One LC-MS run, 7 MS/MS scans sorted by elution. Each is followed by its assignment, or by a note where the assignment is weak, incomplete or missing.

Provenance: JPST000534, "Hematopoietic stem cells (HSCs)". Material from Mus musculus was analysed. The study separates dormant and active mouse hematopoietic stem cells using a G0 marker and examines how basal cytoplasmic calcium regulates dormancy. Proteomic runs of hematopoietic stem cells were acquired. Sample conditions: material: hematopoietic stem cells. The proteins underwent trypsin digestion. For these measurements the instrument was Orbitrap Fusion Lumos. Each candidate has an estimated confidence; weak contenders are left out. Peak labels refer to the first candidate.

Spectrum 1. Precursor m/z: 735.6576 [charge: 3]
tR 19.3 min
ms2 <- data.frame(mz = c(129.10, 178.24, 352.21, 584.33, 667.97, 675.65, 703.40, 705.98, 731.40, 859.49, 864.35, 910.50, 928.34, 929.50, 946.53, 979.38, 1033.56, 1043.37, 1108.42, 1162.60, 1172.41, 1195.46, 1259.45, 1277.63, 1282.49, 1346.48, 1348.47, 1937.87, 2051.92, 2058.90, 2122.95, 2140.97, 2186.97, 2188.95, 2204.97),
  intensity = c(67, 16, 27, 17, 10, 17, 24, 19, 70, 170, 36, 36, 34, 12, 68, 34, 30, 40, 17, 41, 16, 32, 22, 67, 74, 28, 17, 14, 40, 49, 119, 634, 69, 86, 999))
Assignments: -
Best hit: unidentified

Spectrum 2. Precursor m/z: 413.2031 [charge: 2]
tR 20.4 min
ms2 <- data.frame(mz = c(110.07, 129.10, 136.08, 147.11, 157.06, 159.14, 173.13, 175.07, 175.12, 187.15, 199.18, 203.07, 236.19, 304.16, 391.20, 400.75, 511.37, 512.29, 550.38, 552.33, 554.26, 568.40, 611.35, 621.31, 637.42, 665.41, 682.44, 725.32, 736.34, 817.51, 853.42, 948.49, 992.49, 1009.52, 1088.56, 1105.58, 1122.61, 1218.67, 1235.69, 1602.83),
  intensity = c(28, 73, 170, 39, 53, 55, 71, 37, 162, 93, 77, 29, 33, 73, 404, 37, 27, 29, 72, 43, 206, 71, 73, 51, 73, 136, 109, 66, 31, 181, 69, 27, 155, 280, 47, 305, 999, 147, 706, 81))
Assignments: -
Best hit: none found
Part of the spectrum fits: LLRKGNYSER/3 at m/z 412.57, with y(1) 175.12, y(2) 304.16, y(3) 391.20, b(4) 511.37, y(4) 554.26, b(5) 568.40, b(6) 682.44, y(6) 725.32, y(7) 853.42, y(8) 1009.52, y(9) 1122.61

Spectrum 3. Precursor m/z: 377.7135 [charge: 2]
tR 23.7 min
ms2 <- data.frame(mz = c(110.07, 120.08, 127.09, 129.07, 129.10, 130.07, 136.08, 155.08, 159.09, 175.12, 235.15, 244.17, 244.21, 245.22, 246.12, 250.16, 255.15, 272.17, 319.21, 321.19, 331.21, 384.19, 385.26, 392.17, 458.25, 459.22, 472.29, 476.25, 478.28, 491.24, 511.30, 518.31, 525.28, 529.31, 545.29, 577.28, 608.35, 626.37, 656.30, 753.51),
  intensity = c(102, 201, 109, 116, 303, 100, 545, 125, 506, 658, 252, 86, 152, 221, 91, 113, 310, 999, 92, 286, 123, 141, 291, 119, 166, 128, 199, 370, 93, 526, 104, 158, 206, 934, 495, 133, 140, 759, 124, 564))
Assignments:
m/z 175.12: y(1)
m/z 385.26: y(3)
m/z 472.29: y(4)
m/z 529.31: y(5)
m/z 626.37: y(6)
m/z 129.07: b(2)
m/z 511.30: y(5)-H2O
m/z 608.35: y(6)-H2O
Best hit: AGPGSPLR (high)
Elemental formula: C32H55N11O10 | Monoisotopic mass: 753.4133 Da | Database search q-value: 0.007

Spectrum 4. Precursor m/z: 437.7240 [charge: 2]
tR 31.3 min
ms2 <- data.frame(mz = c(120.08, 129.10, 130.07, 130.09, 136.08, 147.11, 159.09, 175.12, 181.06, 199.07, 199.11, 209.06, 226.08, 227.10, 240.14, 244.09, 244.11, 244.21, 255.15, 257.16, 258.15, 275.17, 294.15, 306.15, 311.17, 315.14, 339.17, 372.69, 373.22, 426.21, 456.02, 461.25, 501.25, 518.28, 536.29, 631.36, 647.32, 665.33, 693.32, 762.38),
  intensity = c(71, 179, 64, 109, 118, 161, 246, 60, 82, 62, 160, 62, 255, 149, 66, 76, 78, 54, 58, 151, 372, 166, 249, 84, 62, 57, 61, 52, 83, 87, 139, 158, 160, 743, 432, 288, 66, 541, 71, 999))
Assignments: -
Best hit: no reliable match

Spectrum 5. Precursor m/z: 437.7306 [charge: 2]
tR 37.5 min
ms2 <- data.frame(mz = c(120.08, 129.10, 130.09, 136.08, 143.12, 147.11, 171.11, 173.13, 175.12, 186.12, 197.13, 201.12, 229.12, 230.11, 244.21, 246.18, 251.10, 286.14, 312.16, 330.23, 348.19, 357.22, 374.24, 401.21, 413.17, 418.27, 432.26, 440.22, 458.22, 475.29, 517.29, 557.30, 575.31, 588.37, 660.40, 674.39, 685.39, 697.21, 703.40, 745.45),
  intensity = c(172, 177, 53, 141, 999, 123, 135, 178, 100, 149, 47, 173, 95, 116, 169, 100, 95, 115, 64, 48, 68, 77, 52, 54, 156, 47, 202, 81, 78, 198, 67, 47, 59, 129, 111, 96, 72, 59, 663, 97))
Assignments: -
Best hit: not identified

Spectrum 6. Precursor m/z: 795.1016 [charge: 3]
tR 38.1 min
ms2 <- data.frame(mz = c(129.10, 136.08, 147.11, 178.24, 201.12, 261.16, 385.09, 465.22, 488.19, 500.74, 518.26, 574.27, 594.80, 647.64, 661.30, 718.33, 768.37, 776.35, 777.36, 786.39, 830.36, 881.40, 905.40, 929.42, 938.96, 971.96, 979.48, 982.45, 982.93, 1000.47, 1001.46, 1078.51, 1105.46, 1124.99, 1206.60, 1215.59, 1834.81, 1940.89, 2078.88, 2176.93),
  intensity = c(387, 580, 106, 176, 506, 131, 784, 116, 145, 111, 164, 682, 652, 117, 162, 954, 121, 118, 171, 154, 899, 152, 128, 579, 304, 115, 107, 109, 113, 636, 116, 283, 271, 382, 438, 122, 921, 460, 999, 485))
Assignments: -
Best hit: unassigned
Part of the spectrum fits: KEEGEQEVAVDEGSDENKVEAEEEGAENK/4 at m/z 795.10, with y(1) 147.11, y(2) 261.16, y(5) 518.26, b(7) 830.36, b(8) 929.42, y(10) 1105.46, y(19) 2078.88

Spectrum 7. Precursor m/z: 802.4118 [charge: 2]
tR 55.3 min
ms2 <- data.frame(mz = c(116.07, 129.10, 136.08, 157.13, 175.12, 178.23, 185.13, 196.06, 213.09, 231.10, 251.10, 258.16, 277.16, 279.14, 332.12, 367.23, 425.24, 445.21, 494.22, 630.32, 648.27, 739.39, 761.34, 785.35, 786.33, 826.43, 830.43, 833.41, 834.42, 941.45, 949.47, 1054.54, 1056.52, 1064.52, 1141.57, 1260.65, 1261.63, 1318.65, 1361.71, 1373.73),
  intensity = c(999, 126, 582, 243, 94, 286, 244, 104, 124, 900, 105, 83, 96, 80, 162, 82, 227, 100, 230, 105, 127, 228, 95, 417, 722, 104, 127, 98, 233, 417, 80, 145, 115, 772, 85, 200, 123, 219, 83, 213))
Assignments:
m/z 116.07: y(1)
m/z 231.10: y(2)
m/z 1056.52: y(10)
m/z 185.13: b(2)
m/z 1064.52: b(10)
m/z 1260.65: b(12)
m/z 1373.73: b(13)
m/z 213.09: y(2)-H2O
m/z 425.24: y(4)-H2O
m/z 157.13: a(2)
m/z 251.10: internal YS
m/z 136.08: immonium Y
Best hit: ALYSLGSKEDPVLDP (moderate)